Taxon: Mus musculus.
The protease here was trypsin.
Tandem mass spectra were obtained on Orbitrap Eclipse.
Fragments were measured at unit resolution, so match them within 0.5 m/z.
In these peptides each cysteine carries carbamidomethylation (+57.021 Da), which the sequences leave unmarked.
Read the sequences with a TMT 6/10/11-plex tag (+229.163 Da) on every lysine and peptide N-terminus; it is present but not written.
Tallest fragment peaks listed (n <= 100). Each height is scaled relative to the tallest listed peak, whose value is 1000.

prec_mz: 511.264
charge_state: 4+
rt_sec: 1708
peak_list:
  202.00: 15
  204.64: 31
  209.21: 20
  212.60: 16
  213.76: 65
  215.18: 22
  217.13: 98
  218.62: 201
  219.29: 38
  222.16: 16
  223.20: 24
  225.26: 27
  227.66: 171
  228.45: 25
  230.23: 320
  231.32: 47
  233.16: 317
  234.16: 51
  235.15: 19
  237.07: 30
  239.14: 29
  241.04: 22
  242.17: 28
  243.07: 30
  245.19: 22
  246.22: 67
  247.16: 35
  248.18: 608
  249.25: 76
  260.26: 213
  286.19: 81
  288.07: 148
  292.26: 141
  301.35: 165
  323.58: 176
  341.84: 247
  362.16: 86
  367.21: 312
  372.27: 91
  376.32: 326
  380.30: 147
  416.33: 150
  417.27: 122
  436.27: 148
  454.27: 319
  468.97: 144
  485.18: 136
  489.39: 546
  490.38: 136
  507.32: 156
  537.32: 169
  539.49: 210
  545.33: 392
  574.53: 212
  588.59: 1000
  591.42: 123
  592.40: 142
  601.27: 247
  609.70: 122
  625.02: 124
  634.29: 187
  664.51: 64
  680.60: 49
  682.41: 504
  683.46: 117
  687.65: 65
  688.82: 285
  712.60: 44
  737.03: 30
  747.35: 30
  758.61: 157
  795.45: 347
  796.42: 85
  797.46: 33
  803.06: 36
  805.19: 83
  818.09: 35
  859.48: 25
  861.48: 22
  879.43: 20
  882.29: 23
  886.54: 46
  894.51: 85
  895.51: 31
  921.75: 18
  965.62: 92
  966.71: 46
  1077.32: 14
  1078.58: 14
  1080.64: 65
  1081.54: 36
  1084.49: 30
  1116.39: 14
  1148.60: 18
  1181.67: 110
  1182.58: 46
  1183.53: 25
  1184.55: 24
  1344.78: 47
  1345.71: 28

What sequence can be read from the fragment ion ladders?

The neutral mass calculated from the precursor m/z 511.264 and charge 4+ is 2041.027 Da.

y fragments, read from the C-terminus, starting with one water and one proton (19.018):
y 416.33: +397.31 = an unread stretch
y 545.33: +129.00 = E
y 682.41: +137.08 = H
y 795.45: +113.04 = L/I
y 894.51: +99.06 = V
y 965.62: +71.11 = A
y 1080.64: +115.02 = D
y 1181.67: +101.03 = T
y 1344.78: +163.11 = Y
Going from the last y ion to the whole peptide (MH+): 697.25 = an unread stretch

We read the b series from the N-terminus, starting from a proton (1.007):
b1 367.21: +366.20 = H with the terminal +229.16
b2 454.27: +87.06 = S
b3 601.27: +147.00 = tentatively F, or M(+15.99)
b 1148.60: +547.33 = an unread stretch

Joining the ladders at b 601.27 and y 1344.78: 96.99 = P

These steps get as far as HS{147.00}PYTDAVLHE{397.31}, leaving the gaps open. L stands for leucine or isoleucine, which have the same mass.

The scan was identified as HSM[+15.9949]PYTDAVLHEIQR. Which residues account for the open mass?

147.00: M[+15.9949], 147.035 by calculation
397.31: IQR, 397.244 by calculation
The whole peptide comes to 2041.025 Da, against 2041.027 measured.

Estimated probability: 99%
Peaks accounted for: 227.66: b2^2, 286.19: y2-NH3, 301.35: b3^2, 341.84: y5^2, 367.21: b1, 416.33: y3, 436.27: b2-H2O, 454.27: b2, 539.49: b7^2, 545.33: y4, 591.42: y10^2, 601.27: b3, 682.41: y5, 683.46: y5 13C, 795.45: y6, 796.42: y6 13C, 894.51: y7, 895.51: y7 13C, 965.62: y8, 966.71: y8 13C, 1080.64: y9, 1081.54: y9 13C, 1148.60: b8, 1181.67: y10, 1182.58: y10 13C, 1344.78: y11, 1345.71: y11 13C